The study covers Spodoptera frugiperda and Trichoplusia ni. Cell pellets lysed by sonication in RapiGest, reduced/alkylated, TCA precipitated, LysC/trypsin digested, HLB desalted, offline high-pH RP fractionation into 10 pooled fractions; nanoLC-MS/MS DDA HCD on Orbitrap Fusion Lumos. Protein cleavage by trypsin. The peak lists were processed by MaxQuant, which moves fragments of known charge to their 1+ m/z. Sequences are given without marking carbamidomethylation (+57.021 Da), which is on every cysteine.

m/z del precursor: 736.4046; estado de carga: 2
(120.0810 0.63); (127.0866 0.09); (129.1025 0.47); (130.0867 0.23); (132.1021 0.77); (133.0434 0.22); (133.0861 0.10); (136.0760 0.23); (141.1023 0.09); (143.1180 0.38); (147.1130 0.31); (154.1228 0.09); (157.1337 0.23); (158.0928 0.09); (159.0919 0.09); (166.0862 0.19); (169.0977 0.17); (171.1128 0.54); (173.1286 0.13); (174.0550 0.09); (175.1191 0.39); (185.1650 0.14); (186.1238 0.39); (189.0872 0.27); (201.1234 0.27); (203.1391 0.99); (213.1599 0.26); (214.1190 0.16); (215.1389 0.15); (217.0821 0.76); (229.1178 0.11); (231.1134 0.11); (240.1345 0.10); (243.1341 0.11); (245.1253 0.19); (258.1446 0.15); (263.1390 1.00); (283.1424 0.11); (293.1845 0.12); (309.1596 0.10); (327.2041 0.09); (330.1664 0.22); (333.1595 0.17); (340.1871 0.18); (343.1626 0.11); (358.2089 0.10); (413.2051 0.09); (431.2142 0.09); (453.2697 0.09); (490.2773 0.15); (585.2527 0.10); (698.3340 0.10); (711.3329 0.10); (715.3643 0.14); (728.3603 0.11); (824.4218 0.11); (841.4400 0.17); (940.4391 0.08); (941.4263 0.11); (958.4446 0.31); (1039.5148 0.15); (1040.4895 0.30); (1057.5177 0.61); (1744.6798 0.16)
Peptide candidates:
- SELTGNLENVIVAL, confident, 99%
Formula: C64H110N16O23
Calculated monoisotopic mass: 1470.7930 Da
Intensity explained: 36%
Bond coverage: 8 of 13
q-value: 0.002
Source protein: Annexin (LOC118278138, A0A9R0DZT6)
Location: 77-90
Measured neutral mass: 1470.795 Da
Cleavage: one end was not made by the enzyme
Residues the ladder does not order: S1-E2, G5-L7, E8-N9, I11-V12
What each peak is:
(120.0810 0.63) "unassigned"; (127.0866 0.09) "unassigned"; (129.1025 0.47) "unassigned"; (130.0867 0.23) "unassigned"; (132.1021 0.77) "y1"; (133.0434 0.22) "unassigned"; (133.0861 0.10) "unassigned"; (136.0760 0.23) "unassigned"; (141.1023 0.09) "unassigned"; (143.1180 0.38) "unassigned"; (147.1130 0.31) "unassigned"; (154.1228 0.09) "unassigned"; (157.1337 0.23) "unassigned"; (158.0928 0.09) "unassigned"; (159.0919 0.09) "unassigned"; (166.0862 0.19) "unassigned"; (169.0977 0.17) "unassigned"; (171.1128 0.54) "unassigned"; (173.1286 0.13) "unassigned"; (174.0550 0.09) "unassigned"; (175.1191 0.39) "unassigned"; (185.1650 0.14) "unassigned"; (186.1238 0.39) "unassigned"; (189.0872 0.27) "a2"; (201.1234 0.27) "unassigned"; (203.1391 0.99) "y2"; (213.1599 0.26) "unassigned"; (214.1190 0.16) "unassigned"; (215.1389 0.15) "unassigned"; (217.0821 0.76) "b2"; (229.1178 0.11) "unassigned"; (231.1134 0.11) "unassigned"; (240.1345 0.10) "unassigned"; (243.1341 0.11) "unassigned"; (245.1253 0.19) "unassigned"; (258.1446 0.15) "unassigned"; (263.1390 1.00) "unassigned"; (283.1424 0.11) "unassigned"; (293.1845 0.12) "unassigned"; (309.1596 0.10) "unassigned"; (327.2041 0.09) "int. NVI"; (330.1664 0.22) "b3"; (333.1595 0.17) "unassigned"; (340.1871 0.18) "unassigned"; (343.1626 0.11) "int. ENV"; (358.2089 0.10) "unassigned"; (413.2051 0.09) "b4-H2O"; (431.2142 0.09) "b4"; (453.2697 0.09) "unassigned"; (490.2773 0.15) "unassigned"; (585.2527 0.10) "b6-NH3"; (698.3340 0.10) "b7-NH3"; (711.3329 0.10) "unassigned"; (715.3643 0.14) "b7"; (728.3603 0.11) "unassigned"; (824.4218 0.11) "unassigned"; (841.4400 0.17) "unassigned"; (940.4391 0.08) "b9-H2O"; (941.4263 0.11) "b9-NH3"; (958.4446 0.31) "b9"; (1039.5148 0.15) "b10-H2O"; (1040.4895 0.30) "b10-NH3"; (1057.5177 0.61) "b10"; (1744.6798 0.16) "unassigned"